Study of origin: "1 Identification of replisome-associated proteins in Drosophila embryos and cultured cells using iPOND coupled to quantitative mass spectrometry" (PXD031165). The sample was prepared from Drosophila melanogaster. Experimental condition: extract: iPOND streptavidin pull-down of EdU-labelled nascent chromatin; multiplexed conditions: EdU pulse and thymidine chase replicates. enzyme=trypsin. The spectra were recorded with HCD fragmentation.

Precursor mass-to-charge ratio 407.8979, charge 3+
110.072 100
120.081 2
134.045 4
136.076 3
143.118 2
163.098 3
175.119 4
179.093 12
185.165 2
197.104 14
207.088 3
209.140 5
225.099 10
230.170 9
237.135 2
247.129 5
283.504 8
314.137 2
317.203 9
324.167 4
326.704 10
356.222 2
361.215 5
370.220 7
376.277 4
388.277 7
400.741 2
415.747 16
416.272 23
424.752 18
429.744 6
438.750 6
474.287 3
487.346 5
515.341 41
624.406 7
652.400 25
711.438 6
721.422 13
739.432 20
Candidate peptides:
* (+229.16)-SVVHSHVLD | very strong
Modifications: a TMT 6/10/11-plex tag on the N-terminus; Elemental formula: C51[13C]4H89N14[15N]O16; Theoretical neutral mass: 1220.6716 Da; Error: +0.2 ppm; Intensity explained: 80%; Bonds covered: 8 of 8; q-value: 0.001; Protein: Large ribosomal subunit protein bL28m (mRpL28, Q9VMX0); Species: Drosophila melanogaster; Residues whose order the peaks leave open: none
Marked peaks:
134.05 → y(1)
247.13 → y(2)
317.20 → b(1)
416.27 → b(2)
515.34 → b(3)
652.40 → b(4)
326.70 → b(4)(2+)
739.43 → b(5)
370.22 → b(5)(2+)
438.75 → b(6)(2+)
721.42 → b(5)-H2O
361.22 → b(5)-H2O(2+)
429.74 → b(6)-H2O(2+)
388.28 → a(2)
487.35 → a(3)
624.41 → a(4)
711.44 → a(5)
197.10 → int. HS-CO
207.09 → int. HS-H2O
209.14 → int. VH-CO
225.10 → int. HS
237.14 → int. VH
324.17 → int. VHS
110.07 → imm H
230.17 → whole tag